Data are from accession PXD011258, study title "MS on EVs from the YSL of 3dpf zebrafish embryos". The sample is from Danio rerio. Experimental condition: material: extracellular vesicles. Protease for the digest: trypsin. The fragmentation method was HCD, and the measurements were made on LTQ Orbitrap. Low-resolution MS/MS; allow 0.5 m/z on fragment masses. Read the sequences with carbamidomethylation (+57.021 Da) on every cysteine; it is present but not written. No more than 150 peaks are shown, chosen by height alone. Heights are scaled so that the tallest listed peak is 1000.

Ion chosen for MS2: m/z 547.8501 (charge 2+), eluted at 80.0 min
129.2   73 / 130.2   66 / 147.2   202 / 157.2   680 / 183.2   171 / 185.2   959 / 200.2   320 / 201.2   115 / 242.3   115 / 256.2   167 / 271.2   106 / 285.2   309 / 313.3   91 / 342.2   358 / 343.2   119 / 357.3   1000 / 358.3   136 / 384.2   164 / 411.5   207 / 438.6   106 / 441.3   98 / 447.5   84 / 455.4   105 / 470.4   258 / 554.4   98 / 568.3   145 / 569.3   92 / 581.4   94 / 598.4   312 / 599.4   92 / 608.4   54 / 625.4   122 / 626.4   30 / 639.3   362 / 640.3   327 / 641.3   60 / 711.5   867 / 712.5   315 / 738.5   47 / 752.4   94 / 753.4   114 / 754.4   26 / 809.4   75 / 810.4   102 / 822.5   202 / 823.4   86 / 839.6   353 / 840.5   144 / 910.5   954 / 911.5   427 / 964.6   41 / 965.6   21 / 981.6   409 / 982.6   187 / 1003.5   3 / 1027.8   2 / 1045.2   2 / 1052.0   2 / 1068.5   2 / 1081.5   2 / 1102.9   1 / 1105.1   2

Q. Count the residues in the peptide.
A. 10 residues long.

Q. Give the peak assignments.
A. 147.2 y1 +K | 357.3 y3 +PI | 470.4 y4 +I | 598.4 y5 +Q | 711.5 y6 +L | 839.6 y7 +Q | 910.5 y8 +A | 981.6 y9 +A | 185.2 b2 +LA | 256.2 b3 +A | 384.2 b4 +Q | 625.4 b6 +LQ | 738.5 b7 +I | 129.2 y1-H2O | 242.3 y2-H2O | 581.4 y5-NH3 | 822.5 y7-NH3 | 964.6 y9-NH3 | 608.4 b6-NH3 | 157.2 a2 | 358.3 y3 iso1 | 599.4 y5 iso1 | 626.4 b6 iso1 | 712.5 y6 iso1 | 823.4 y7-NH3 iso1 | 840.5 y7 iso1 | 911.5 y8 iso1 | 965.6 y9-NH3 iso1 | 982.6 y9 iso1

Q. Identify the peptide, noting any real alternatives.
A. LAAQLQIPIK
Certainty: 0.99

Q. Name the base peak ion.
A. m/z 357.3 is labelled y3, which refers to the last 3 residues (PIK), charge 1+.